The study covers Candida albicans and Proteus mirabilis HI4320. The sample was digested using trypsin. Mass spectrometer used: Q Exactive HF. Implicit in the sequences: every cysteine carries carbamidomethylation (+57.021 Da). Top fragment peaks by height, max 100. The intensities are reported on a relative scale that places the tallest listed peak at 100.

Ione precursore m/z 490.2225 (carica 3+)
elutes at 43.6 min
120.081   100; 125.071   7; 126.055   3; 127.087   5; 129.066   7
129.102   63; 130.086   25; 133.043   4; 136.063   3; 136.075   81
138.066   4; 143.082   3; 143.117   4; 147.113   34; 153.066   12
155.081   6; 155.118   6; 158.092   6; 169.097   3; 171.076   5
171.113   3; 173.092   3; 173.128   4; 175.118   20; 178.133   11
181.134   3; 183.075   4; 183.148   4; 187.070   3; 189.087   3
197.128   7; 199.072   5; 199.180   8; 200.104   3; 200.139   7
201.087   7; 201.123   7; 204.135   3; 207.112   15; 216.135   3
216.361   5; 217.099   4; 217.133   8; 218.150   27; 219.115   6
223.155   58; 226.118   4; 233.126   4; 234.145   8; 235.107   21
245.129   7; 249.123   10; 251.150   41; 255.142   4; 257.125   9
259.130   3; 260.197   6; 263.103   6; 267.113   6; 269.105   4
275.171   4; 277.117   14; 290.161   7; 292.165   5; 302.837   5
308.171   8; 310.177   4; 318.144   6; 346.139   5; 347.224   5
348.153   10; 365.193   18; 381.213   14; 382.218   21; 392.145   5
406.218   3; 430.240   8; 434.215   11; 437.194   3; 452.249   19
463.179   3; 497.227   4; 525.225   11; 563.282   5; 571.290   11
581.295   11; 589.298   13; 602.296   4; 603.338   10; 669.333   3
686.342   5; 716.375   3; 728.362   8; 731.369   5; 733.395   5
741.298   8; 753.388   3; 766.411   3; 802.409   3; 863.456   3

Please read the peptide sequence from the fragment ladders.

The precursor's neutral mass is 1467.646 Da, given m/z 490.2225 and charge 3+.

y ions, from the C-terminus, starting at water plus a proton (19.018):
y1 147.113: +128.095 = K
y2 218.150: +71.037 = A
y3 381.213: +163.063 = Y
y4 452.249: +71.036 = A
y5 581.295: +129.046 = E
y6 728.362: +147.067 = F
Last y ion to MH+: 740.29 = a gap that this step does not resolve

b series, N-terminal end first, starting from the mass of a proton (1.007):
b2 251.150: +250.143 = possibly H + L/I (order not shown)
b3 308.171: +57.021 = G
b4 365.193: +57.022 = G
b5 525.225: +160.032 = C(+57.02)
b7 741.298: +216.073 = possibly D + T, or E + S (order not shown)

Putting the steps together: [250.143 Da]GGC[216.073 Da]FEAYAK. This is not a full sequence.

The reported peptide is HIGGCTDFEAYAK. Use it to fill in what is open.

HI accounts for the 250.143 gap (calc. 250.143).
TD accounts for the 216.073 gap (calc. 216.075).
Whole peptide: calculated 1467.645 Da, measured 1467.646.

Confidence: 0.99
Annotated peaks:
* 147.113 = y1
* 218.150 = y2
* 381.213 = y3
* 452.249 = y4
* 581.295 = y5
* 728.362 = y6
* 251.150 = b2
* 308.171 = b3
* 365.193 = b4
* 525.225 = b5
* 741.298 = b7
* 129.102 = y1-H2O
* 130.086 = y1-NH3
* 200.139 = y2-H2O
* 201.123 = y2-NH3
* 563.282 = y5-H2O
* 290.161 = b3-H2O
* 223.155 = a2
* 497.227 = a5
* 143.117 = int. IG-CO
* 171.113 = int. IG
* 173.092 = int. EA-CO
* 183.075 = int. EA-H2O
* 201.087 = int. EA
* 207.112 = int. AY-CO
* 235.107 = int. AY
* 249.123 = int. FE-CO
* 263.103 = int. DF
* 277.117 = int. FE
* 348.153 = int. FEA
* 392.145 = int. DFE
* 463.179 = int. DFEA
* 120.081 = imm(F)
* 133.043 = imm(C(cam))
* 136.075 = imm(Y)